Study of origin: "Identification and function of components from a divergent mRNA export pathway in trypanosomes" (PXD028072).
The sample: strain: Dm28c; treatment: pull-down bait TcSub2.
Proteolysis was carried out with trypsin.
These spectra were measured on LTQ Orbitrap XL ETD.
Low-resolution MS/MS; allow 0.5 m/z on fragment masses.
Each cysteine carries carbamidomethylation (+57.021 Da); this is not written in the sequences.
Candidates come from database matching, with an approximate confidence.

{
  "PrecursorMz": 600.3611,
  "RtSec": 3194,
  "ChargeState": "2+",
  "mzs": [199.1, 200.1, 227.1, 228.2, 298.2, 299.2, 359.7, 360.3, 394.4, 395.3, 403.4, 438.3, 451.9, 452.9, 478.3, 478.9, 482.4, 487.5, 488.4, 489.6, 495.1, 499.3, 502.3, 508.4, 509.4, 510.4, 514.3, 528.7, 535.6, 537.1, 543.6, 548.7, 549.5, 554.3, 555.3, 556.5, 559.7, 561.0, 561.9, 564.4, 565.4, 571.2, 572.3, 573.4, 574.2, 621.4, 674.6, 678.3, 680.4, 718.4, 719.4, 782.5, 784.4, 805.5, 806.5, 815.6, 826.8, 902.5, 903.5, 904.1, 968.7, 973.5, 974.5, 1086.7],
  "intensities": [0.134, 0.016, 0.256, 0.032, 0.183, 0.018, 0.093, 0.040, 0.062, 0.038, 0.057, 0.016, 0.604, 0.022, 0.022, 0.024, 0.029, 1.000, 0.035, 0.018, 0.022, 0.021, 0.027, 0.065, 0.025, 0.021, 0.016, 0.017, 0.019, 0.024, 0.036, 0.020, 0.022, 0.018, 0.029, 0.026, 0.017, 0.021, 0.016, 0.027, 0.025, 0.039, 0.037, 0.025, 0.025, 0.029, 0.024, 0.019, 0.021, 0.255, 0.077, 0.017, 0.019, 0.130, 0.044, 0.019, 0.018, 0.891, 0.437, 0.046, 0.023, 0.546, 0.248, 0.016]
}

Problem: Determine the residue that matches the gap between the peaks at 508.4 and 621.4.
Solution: The step is 113.0; leucine or isoleucine (L/I) has residue mass 113.1 and matches it.

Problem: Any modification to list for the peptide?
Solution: None.

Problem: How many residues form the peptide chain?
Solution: Residues: 11.

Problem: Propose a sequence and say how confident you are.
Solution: ILAPSPILYGR
Assignment confidence: confident, 99%

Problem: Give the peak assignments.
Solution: 487.5 y9^2; 902.5 y8; 451.9 y8^2; 973.5 y9; 903.5 y8+i; 227.1 b2; 718.4 y6; 974.5 y9+i; 298.2 b3; 199.1 a2; 805.5 y7 or b8; 359.7 y6^2; 719.4 y6+i; 508.4 y4; 621.4 y5; 482.4 b5; 509.4 y4+i; 968.7 b9

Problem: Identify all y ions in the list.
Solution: y4, y5, y6, y8 and y9.